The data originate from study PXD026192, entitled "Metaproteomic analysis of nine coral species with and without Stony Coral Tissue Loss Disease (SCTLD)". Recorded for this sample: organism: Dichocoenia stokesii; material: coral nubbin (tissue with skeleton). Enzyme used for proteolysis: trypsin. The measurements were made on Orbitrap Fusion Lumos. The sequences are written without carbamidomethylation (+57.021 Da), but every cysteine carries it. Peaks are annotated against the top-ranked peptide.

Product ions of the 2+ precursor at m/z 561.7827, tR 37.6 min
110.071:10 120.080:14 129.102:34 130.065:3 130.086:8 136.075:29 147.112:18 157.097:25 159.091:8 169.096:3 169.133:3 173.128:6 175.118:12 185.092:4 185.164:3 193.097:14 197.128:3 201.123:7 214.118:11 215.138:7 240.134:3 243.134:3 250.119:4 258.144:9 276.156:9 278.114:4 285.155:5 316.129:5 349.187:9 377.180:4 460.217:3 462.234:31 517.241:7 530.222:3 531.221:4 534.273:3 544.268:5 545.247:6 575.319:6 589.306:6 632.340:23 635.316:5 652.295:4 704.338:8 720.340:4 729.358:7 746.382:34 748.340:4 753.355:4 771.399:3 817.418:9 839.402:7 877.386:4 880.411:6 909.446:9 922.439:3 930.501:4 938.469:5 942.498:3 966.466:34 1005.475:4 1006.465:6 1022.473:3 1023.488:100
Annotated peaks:
147.112  y1 +K
276.156  y2 +E
462.234  y3 +W
575.319  y4 +L
632.340  y5 +G
746.382  y6 +N
909.446  y7 +Y
966.466  y8 +G
1023.488  y9 +G
157.097  b2 +VG
214.118  b3 +G
377.180  b4 +Y
130.086  y1-17
258.144  y2-18
729.358  y6-17
1005.475  y9-18
1006.465  y9-17
531.221  b6-17
129.102  a2
349.187  a4
250.119  int. YN-28
278.114  int. YN
285.155  int. NGL
316.129  int. WE
136.075  Imm-Y
159.091  Imm-W
ID: VGGYNGLWEK, probability 0.99
PTMs: none; Precursor mass error: +0.3 ppm; Matched intensity: 68%; Cleavages seen: 9 of 9; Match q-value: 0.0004; Order not shown by the fragments: none